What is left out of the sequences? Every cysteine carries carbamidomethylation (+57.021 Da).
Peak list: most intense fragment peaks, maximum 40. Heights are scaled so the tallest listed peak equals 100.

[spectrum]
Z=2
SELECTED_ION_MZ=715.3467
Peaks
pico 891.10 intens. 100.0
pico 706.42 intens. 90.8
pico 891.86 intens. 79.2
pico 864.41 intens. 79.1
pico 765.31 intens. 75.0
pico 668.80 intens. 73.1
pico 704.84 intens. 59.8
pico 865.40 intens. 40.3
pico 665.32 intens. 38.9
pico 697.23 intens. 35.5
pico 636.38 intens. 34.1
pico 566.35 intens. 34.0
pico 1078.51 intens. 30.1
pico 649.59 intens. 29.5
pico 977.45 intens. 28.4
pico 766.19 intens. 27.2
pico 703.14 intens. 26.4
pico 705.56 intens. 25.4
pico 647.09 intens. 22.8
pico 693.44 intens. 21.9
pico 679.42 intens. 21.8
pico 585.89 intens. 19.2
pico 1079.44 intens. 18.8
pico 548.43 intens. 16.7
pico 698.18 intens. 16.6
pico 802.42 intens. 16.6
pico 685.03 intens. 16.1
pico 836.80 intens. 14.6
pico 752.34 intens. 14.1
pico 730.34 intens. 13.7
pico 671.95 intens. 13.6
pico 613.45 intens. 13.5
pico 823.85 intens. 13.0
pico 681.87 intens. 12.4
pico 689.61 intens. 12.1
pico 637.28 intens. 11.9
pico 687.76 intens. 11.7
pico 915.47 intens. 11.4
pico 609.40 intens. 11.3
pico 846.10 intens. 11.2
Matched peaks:
ion	m/z
y6	636.38
y7 +E	765.31
y8 +V	864.41
y9 +L	977.45
y10 +T	1078.51
y11++ +F	613.45
b5	566.35
b6 +V	665.32
parent-H2O++	706.42
y6 13C	637.28
y7 13C	766.19
y8 13C	865.40
y10 13C	1079.44
Top candidate: FGFTLVETDDSAK
Assignment confidence: 99%
Elemental formula: C64H96N14O23
Calculated monoisotopic mass: 1428.6773 Da
Cleavages seen: 6 of 12
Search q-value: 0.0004

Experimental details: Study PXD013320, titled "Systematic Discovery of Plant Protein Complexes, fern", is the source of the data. The sample was prepared from Ceratopteris richardii. Experimental condition: run type: fraction series; material: frond extract; extract: native extract, size exclusion chromatography. Digestion of the proteins employed trypsin. Spectrometer: Orbitrap Fusion. Fragment m/z values are accurate only to about 0.5.